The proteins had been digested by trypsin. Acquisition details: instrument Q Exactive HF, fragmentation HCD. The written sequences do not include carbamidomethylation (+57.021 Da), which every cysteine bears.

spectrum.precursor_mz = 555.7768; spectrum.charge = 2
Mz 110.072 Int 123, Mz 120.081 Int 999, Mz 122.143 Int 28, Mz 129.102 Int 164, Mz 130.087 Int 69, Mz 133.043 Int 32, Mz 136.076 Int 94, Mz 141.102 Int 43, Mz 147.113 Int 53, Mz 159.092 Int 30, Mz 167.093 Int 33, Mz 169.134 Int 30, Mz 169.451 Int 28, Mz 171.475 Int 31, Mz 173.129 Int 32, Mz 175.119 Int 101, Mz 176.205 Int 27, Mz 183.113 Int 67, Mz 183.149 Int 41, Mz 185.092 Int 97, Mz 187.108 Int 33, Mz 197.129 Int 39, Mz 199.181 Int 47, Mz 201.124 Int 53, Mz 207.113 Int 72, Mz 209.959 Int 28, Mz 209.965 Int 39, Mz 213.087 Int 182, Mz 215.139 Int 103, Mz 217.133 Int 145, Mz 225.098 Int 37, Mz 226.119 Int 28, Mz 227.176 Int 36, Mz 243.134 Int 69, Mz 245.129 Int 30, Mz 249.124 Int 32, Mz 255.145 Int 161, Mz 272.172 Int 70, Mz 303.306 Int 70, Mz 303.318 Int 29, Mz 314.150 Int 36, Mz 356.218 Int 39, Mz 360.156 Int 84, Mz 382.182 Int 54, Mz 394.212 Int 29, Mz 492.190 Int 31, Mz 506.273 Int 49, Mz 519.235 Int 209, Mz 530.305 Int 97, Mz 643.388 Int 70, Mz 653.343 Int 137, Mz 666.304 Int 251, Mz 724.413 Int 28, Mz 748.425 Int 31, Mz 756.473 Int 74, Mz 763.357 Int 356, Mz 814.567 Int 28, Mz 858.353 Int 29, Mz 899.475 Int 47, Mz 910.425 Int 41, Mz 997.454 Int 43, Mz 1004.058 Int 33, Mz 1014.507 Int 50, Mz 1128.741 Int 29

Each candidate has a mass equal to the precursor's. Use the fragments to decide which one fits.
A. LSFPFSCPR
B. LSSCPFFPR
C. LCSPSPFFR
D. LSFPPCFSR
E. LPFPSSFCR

Answer: A (LSFPFSCPR). How many b and y ions does each candidate match? 9 for A, 5 for B, 3 for C, 7 for D and 2 for E.

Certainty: 99%
Peaks accounted for:
ion	m/z
imm(F)	120.081
imm(C(cam))	133.043
a2	173.129
y1	175.119
b2-H2O	183.113
b2	201.124
FP-CO internal	217.133
FP internal	245.129
y2-NH3	255.145
y2	272.172
y6^2+	382.182
PFSC internal	492.190
y4	519.235
y5	666.304
y6	763.357
y7	910.425
y8	997.454
Probably mixed in: ELLIIGGVAAR/2 at m/z 556.35, with b2 243.134, b3 356.218, y6 530.305, y7 643.388, y8 756.473